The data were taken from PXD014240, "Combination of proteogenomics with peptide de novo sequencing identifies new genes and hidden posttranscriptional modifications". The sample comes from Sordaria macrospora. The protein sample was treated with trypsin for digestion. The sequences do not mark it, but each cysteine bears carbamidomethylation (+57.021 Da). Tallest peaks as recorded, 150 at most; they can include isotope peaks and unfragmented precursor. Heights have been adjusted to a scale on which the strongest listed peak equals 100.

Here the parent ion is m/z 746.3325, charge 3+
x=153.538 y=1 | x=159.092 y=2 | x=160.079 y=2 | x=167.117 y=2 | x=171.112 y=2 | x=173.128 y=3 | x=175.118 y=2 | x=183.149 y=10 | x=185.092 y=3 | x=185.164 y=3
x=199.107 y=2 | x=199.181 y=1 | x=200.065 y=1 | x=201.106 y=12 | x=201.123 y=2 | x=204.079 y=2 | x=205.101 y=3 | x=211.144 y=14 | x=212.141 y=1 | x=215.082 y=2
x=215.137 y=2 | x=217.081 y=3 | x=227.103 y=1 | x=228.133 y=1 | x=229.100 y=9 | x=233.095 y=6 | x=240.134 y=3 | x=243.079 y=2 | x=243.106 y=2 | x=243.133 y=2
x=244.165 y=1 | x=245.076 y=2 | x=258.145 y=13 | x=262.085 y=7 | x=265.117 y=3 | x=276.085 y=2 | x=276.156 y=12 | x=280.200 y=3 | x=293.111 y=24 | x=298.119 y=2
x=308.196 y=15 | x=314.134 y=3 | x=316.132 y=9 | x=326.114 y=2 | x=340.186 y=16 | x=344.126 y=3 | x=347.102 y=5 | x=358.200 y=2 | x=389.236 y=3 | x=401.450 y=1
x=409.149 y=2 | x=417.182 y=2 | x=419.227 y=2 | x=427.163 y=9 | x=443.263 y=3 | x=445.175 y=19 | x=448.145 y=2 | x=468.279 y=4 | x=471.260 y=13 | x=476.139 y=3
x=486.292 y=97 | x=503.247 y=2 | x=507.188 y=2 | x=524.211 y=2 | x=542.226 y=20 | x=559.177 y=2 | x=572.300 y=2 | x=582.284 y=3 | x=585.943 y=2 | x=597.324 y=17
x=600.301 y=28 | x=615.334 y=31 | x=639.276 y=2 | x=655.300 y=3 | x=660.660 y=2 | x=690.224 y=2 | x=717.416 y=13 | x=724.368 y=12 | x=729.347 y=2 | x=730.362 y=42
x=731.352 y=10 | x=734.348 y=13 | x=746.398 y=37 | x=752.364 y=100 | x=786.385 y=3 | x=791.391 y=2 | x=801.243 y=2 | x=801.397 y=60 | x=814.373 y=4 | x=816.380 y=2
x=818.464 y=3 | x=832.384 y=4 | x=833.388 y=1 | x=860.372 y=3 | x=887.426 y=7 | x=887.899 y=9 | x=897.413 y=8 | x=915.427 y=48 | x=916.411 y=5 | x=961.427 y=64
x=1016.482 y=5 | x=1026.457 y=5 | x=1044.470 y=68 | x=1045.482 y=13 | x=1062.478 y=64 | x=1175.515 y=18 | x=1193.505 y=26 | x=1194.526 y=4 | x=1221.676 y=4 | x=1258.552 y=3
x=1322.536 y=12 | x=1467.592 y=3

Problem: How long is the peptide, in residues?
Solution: Residues: 19.

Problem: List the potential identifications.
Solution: PMSEPPLYEMTCADEPLEK
Confidence in the match: 0.99

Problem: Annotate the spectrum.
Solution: 183.149 int PL-28, 199.107 int EP-28, 201.106 a2, 205.101 int MT-28, 211.144 int PL, 215.137 int LE-28, 217.081 int SE, 227.103 int EP, 229.100 b2, 233.095 int MT, 243.133 int LE, 245.076 int DE, 258.145 y2-18, 262.085 int TC, 265.117 int YE-28, 276.156 y2, 293.111 int YE, 298.119 b3-18, 308.196 int PPL, 314.134 int SEP, 316.132 b3, 340.186 int EPL, 347.102 int CAD, 389.236 y3, 417.182 a4, 427.163 b4-18, 445.175 b4, 468.279 y4-18, 471.260 int PPLY, 486.292 y4, 503.247 int PLYE, 524.211 b5-18, 542.226 b5, 597.324 y5-18, 600.301 int PPLYE, 615.334 y5, 639.276 b6, 724.368 a7, 730.362 y6, 734.348 b7-18, 752.364 b7, 801.397 y7, 887.426 a8, 887.899 y15-18^2, 897.413 b8-18, 915.427 b8, 961.427 y8, 1026.457 b9-18, 1044.470 b9, 1045.482 b9 iso1, 1062.478 y9, 1175.515 b10, 1193.505 y10, 1258.552 b11-18

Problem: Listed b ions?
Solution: b2, b3, b4, b5, b6, b7, b8, b9 and b10.